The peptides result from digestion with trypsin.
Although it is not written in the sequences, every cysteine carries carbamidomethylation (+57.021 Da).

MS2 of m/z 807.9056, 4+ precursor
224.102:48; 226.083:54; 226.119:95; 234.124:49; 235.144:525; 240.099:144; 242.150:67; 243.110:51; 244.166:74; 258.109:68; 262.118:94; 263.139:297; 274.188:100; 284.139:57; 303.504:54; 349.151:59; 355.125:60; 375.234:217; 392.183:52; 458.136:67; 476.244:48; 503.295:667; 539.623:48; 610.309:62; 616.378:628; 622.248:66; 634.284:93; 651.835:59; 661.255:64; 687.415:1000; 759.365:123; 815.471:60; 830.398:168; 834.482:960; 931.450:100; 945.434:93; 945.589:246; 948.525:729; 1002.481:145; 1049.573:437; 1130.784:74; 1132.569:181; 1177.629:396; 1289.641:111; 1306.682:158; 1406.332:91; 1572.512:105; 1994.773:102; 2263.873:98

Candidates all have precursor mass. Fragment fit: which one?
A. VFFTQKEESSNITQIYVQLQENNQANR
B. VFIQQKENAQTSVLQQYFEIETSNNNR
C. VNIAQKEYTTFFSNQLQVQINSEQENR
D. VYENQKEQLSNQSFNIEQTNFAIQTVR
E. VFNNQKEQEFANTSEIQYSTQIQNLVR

D fits best. How many b and y ions does each candidate match? 0 for A, 0 for B, 0 for C, 14 for D and 1 for E.

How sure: 99%
Peaks accounted for:
m/z 234.124: internal FN-CO
m/z 235.144: a_2
m/z 240.099: internal EQ-H2O
m/z 242.150: internal QL
m/z 243.110: internal NQ
m/z 258.109: internal EQ
m/z 262.118: internal FN
m/z 263.139: b_2
m/z 274.188: y_2
m/z 349.151: internal SFN
m/z 375.234: y_3
m/z 392.183: b_3
m/z 503.295: y_4
m/z 616.378: y_5
m/z 634.284: b_5
m/z 687.415: y_6
m/z 834.482: y_7
m/z 948.525: y_8
m/z 1049.573: y_9
m/z 1132.569: b_9
m/z 1177.629: y_10
m/z 1289.641: y_11-NH3
m/z 1306.682: y_11